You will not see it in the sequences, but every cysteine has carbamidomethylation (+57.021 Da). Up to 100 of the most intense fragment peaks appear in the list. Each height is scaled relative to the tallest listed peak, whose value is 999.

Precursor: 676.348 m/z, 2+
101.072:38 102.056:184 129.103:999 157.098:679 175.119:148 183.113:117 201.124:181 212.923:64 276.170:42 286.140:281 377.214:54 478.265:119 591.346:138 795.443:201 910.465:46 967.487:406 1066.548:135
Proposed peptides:
1. GVEVGDGFLTTTR (prob. 99%)
Calculated mass: 1350.6779 Da | Intensity explained: 90% | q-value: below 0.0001 | Neutral mass: 1350.681 Da
Assignments: 175.119 (y1), 276.170 (y2), 377.214 (y3), 478.265 (y4), 591.346 (y5), 795.443 (y7), 910.465 (y8), 967.487 (y9), 1066.548 (y10), 157.098 (b2), 286.140 (b3), 129.103 (a2), 102.056 (Imm-E)

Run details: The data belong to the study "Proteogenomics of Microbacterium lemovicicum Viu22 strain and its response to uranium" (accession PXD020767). The sample originates from Microbacterium sp. LEw-1055. Conditions of this sample: strain: Viu22. Digestion of the proteins employed trypsin. Source instrument: Q Exactive HF.